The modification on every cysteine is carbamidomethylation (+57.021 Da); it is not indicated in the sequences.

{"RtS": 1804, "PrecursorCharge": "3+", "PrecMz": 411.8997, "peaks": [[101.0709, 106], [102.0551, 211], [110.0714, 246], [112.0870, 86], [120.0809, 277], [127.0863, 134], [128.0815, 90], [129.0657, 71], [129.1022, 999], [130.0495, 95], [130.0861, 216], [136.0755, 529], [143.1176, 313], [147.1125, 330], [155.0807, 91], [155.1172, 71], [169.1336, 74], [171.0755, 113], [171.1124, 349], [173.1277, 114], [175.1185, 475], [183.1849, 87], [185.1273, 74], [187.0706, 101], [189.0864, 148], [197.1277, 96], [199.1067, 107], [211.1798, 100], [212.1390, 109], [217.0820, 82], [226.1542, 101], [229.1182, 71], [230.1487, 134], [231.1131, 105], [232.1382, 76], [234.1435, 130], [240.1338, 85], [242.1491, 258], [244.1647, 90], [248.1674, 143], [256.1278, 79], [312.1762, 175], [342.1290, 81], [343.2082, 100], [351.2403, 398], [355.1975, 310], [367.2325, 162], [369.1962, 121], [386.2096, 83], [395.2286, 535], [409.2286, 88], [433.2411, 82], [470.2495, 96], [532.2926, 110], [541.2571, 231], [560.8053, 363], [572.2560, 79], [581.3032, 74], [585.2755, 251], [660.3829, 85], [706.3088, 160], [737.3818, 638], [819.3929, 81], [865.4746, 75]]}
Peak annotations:
- 147.1125: y1 +K
- 234.1435: y2 +S
- 199.1067: y3^2+ +Y
- 541.2571: y5 +SG
- 737.3818: y7 +PV
- 369.1962: y7^2+
- 865.4746: y8 +K
- 433.2411: y8^2+
- 532.2926: y10^2+ +PT
- 355.1975: y10^3+
- 560.8053: y11^2+ +G
- 171.1124: b2 +LG
- 129.1022: y1-H2O
- 130.0861: y1-NH3
- 143.1176: a2
- 256.1278: internal-GPT
- 136.0755: Y immonium
Suggested sequence: LGPTKPVSGYSK
Probability correct: 99%
Close rivals: n/a
Mods: none
Molecular formula: C56H92N14O17
Calculated monoisotopic mass: 1232.6765 Da
Mass error: +0.6 ppm
Cleavages seen: 8 of 11
Organism: Marchantia polymorpha
Stretches of unproven order: P3-T4, P6-V7, S8-G9

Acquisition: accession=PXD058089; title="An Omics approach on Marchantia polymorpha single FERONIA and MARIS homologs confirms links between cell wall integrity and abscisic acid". The biological material was derived from Marchantia polymorpha. Sample conditions: run type: fraction series; material: thallus with rhizoids; pooled conditions: Tak-1, Tak-2, Mpfer-1, Mpmri-1; extract: strong cation exchange fractionation; fraction: SCX fraction 8. The protease here was trypsin. Instrument: Q Exactive Plus (fragmentation by HCD).